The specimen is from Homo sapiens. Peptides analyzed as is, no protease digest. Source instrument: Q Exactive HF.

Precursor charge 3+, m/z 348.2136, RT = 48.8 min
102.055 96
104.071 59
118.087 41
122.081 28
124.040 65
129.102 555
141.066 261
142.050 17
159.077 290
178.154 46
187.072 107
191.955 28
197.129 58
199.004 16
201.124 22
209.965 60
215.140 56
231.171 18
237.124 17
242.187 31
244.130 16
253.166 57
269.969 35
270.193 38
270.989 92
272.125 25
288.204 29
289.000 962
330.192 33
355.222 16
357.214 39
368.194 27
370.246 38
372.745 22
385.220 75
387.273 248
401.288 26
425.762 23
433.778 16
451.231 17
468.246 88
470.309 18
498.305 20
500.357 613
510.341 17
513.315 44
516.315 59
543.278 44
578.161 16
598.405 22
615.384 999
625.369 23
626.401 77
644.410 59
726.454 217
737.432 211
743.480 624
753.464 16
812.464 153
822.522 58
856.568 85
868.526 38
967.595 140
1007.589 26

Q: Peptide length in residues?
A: Residues: 9.

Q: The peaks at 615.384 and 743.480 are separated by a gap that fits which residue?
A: A residue mass of 128.095, that of lysine (K), matches the observed gap of 128.096.

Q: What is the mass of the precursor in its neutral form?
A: 1041.619 Da, the result of (m/z minus 1.00728) times 3.

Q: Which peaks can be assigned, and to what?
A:
m/z 118.087: y1 +V
m/z 231.171: y2 +L
m/z 387.273: y3 +R
m/z 500.357: y4 +I
m/z 615.384: y5 +D
m/z 743.480: y6 +K
m/z 856.568: y7 +I
m/z 187.072: b2 +GE
m/z 543.278: b5 +IKD
m/z 812.464: b7 +IR
m/z 370.246: y3-NH3
m/z 726.454: y6-NH3
m/z 967.595: y8-H2O
m/z 159.077: a2
m/z 242.187: int(IK)
m/z 244.130: int(KD)
m/z 270.193: int(IR)
m/z 357.214: int(IKD)
m/z 385.220: int(DIR)
m/z 498.305: int(DIRL)
m/z 513.315: int(KDIR)
m/z 102.055: immonium E

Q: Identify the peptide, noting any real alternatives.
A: GEIKDIRLV
Confidence: confident

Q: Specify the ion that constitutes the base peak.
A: The peak at m/z 615.384 comes from y5, that is, the last 5 residues (DIRLV), charge 1+.